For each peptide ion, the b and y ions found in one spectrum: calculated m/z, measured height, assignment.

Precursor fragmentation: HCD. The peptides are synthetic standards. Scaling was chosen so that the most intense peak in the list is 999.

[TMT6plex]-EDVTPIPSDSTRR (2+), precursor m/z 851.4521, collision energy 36
175.119 989 y1
331.220 100 y2
359.213 170 b1
474.240 999 b2
514.778 40 y9++
519.300 320 y4
573.308 330 b3
614.836 120 y11++
672.349 80 y12++
674.356 440 b4
764.396 390 b12++
771.409 50 b5
818.411 100 y7
884.493 310 b6
1028.548 80 y9
1183.604 180 b9
1527.785 80 b12

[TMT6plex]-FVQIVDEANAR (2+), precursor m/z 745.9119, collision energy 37
175.119 400 y1
246.156 90 y2
360.199 40 y3
377.239 749 b1
431.236 410 y4
476.307 420 b2
560.279 999 y5
604.366 729 b3
675.306 130 y6
717.450 440 b4
774.374 200 y7
816.518 170 b5
887.458 170 y8
931.545 420 b6
1015.517 230 y9
1060.588 150 b7
1114.585 310 y10
1131.625 60 b8
1245.668 40 b9
1316.705 80 b10

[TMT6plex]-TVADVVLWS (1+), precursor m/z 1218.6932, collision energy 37
331.218 110 b1
430.286 110 b2
501.323 80 b3
616.350 999 b4
715.419 410 b5
814.487 260 b6
927.571 60 b7

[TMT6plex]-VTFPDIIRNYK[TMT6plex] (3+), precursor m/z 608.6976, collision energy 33
329.239 120 b1
376.276 70 y1
405.245 20 y4++
430.286 40 b2
461.787 10 y5++
518.329 999 y6++
539.339 50 y2
577.355 90 b3
586.355 60 b8++
624.369 50 y8++
643.377 20 b9++
653.382 80 y3
697.903 20 y9++
748.427 100 y10++
789.434 240 b5
902.518 40 b6

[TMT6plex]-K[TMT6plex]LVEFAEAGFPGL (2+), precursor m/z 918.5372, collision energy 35
189.123 50 y2
286.176 959 y3
433.245 60 y4
573.868 430 b6++
587.428 140 b1
638.389 859 b7++
673.908 589 b8++
700.512 100 b2
702.419 999 b9++
775.953 30 b10++
799.581 120 b3
928.623 160 b4
1075.692 110 b5
1146.729 100 b6
1275.771 130 b7
1346.808 90 b8
1403.830 190 b9
1550.898 70 b10

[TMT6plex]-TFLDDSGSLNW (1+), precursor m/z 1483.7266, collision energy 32
319.140 20 y2
331.218 180 b1
478.286 260 b2
591.370 240 b3
706.397 689 b4
821.424 999 b5
908.456 270 b6
965.478 270 b7
1052.510 569 b8
1165.594 280 b9
1279.637 400 b10

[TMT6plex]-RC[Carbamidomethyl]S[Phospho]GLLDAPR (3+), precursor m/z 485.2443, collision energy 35
175.119 310 y1
193.639 60 b1++
272.172 150 y2
273.655 110 b2++
286.164 40 y5++
343.209 999 y3
357.154 40 b3++
385.665 30 b4++
386.271 20 b1
442.207 120 b5++
458.236 350 y4
498.749 70 b6++
556.262 270 b7++
571.320 310 y5
591.781 40 b8++
684.404 60 y6
741.425 220 y7

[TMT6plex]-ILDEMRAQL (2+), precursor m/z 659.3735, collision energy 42
132.102 310 y1
343.254 629 b1
456.338 220 b2
487.299 70 y4
494.278 420 b6++
571.365 999 b3
593.826 160 b8++
618.339 470 y5
700.408 849 b4
747.382 549 y6
831.448 260 b5
862.409 240 y7
975.493 300 y8
987.549 150 b6
1186.645 50 b8

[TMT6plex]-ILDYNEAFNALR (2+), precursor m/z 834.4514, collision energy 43
175.119 859 y1
288.203 110 y2
343.254 769 b1
359.240 140 y3
456.338 280 b2
473.283 100 y4
571.365 999 b3
620.352 80 y5
691.389 310 y6
734.429 250 b4
848.472 320 b5
934.474 70 y8
977.514 250 b6
1048.551 180 b7
1097.537 390 y9
1212.564 90 y10
1309.663 40 b9
1325.648 140 y11
1493.784 50 b11

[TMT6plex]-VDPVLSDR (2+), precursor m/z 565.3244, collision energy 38
175.119 809 y1
290.146 30 y2
329.239 180 b1
377.178 30 y3
444.266 999 b2
490.262 30 y4
541.318 80 b3
640.387 160 b4
686.383 729 y6
753.471 60 b5
801.410 50 y7
840.503 10 b6
955.530 80 b7